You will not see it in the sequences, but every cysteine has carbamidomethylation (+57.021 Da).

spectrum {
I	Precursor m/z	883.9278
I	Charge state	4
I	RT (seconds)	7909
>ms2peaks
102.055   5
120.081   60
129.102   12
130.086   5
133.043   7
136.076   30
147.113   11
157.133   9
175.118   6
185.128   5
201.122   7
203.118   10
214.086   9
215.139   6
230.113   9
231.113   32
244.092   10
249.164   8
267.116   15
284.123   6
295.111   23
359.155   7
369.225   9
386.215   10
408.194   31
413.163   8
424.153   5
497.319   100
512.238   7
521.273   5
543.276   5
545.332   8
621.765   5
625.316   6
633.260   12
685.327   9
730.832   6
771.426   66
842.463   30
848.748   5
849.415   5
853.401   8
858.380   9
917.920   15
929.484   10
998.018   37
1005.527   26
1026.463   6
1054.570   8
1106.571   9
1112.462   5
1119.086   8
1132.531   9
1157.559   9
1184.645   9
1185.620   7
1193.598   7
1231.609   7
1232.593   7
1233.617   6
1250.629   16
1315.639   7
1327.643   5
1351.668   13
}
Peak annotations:
- 147.113: y1 +K
- 545.332: y5
- 771.426: y7 +PE
- 386.215: y7(2+)
- 842.463: y8 +A
- 1005.527: y9 +Y
- 1106.571: y10 +T
- 1193.598: y11 +S
- 1250.629: y12 +G
- 1351.668: y13 +T
- 295.111: b2 +M(ox)F
- 408.194: b3 +I
- 521.273: b4 +I
- 1132.531: b10
- 1231.609: b11 +V
- 853.401: b15(2+)
- 917.920: b16(2+) +E
- 129.102: y1-H2O
- 130.086: y1-NH3
- 1233.617: y12-NH3
- 231.113: b2-CH4SO
- 1327.643: b12-CH4SO
- 730.832: b13-H2O(2+)
- 1026.463: b18-NH3(2+)
- 267.116: a2
- 201.122: SL internal
- 215.139: IT internal
- 244.092: NE internal
- 284.123: PEG internal
- 512.238: PEGEV internal
- 625.316: PEGEVL internal
- 102.055: imm. E
- 120.081: imm. F
- 133.043: imm. C(cam)
- 136.076: imm. Y
Plausible peptides:
  M(ox)FIID(-h2o)KVDGDVCSLNEFSITGSTYAPEGEVLK - 0.30
  M(ox)FIIDKVD(-h2o)GDVCSLNEFSITGSTYAPEGEVLK - 0.30
  M(ox)FIIDKVDGD(-h2o)VCSLNEFSITGSTYAPEGEVLK - 0.30
  something unlisted - 0.10
Same sequence; the site is what is uncertain.
From protein: Sarcoplasmic/endoplasmic reticulum calcium ATPase 1 (Atp2a1, Q8R429)
Location: 366-397
Organism: Mus musculus
Precursor neutral mass: 3531.682 Da

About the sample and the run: Material from Mus musculus was analysed. The sample: genotype: wild type; material: skeletal muscle; extract: integral membrane fraction (carbonate-extracted); time: adult. The proteins were cleaved with trypsin.